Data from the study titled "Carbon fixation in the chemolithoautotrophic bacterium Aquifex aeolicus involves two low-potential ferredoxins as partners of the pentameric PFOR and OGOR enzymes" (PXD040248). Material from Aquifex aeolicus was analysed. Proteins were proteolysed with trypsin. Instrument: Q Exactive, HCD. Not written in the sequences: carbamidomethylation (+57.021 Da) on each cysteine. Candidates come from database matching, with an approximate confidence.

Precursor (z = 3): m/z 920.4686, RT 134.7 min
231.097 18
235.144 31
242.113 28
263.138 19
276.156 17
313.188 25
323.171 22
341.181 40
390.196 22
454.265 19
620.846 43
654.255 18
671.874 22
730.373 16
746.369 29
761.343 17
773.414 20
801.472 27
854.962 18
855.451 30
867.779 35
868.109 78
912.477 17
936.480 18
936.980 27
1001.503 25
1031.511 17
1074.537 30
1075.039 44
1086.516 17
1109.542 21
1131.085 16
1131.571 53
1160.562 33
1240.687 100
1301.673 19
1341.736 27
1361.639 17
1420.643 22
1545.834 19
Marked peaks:
ion	m/z
internal PGS	242.113
y(2)	276.156
internal PGSV	341.181
internal PGSVL	454.265
y(11) 2+	620.846
y(14) 2+	773.414
y(7)	801.472
y(15) 2+	854.962
y(23) 3+	867.779
y(23) 3+ isotope	868.109
y(16) 2+	936.480
y(16) 2+ isotope	936.980
y(18) 2+	1074.537
y(18) 2+ isotope	1075.039
y(19) 2+	1131.085
y(11)	1240.687
y(12)	1341.736
y(14)	1545.834
Call: SAPGSVLFEYYGFTPENVANKVIEK
Match confidence: strong
Next best: none close
Mods: none | Formula: C128H191N29O39 | Calculated mass: 2758.3854 Da | Error: -0.5 ppm | Bond coverage: 10 of 24 | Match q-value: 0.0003 | Precursor neutral mass: 2758.384 Da | Stretches of unproven order: S1-A2, P3-V6, F8-E9, G12-F13, P15-V18, A19-I23, E24-K25